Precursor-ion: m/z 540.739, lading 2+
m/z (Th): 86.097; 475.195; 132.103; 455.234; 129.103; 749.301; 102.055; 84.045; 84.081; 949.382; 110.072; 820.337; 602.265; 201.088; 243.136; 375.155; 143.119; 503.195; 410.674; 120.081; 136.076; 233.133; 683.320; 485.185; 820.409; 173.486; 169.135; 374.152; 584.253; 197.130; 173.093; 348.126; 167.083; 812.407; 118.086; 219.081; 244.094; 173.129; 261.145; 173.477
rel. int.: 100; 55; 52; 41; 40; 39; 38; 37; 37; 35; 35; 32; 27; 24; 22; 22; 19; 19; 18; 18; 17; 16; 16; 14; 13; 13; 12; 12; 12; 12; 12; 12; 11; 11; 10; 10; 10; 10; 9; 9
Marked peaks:
y1	132.103
y2	261.145
b3	374.152
b4	503.195
b5	602.265
b6	749.301
b7	820.337
b8	949.382
y2-H2O	243.136
b4-H2O	485.185
b5-H2O	584.253
M(ox)AE internal	348.126
E-H2O immonium	84.045
L/I immonium	86.097
E immonium	102.055
Best candidate: QMNEVM(ox)AEL
Probability correct: 0.99
Modifications: oxidation on M6; Elemental formula: C43H73N11O17S2; Explained intensity: 49%; Cleavages seen: 6 of 8; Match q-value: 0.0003; Source protein: Glutaredoxin-3 (GLRX3, O76003); Location: 48-56; Species: Homo sapiens; Neutral mass: 1079.463 Da; Residues the ladder does not order: Q1-N3

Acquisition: The analysed material came from Homo sapiens. The sample: run type: fraction series; strain: SK-N-MC expressing HLA-A*02:01; material: cells; health: Ewing sarcoma; treatment: interferon gamma; dose: 100 IU/mL; time: 24 h; extract: HLA class I peptides (bb7.2 immunoprecipitation); fraction: 2. Digestion: none; peptides measured without protease treatment. The fragmentation method was HCD, and the measurements were made on Orbitrap Fusion.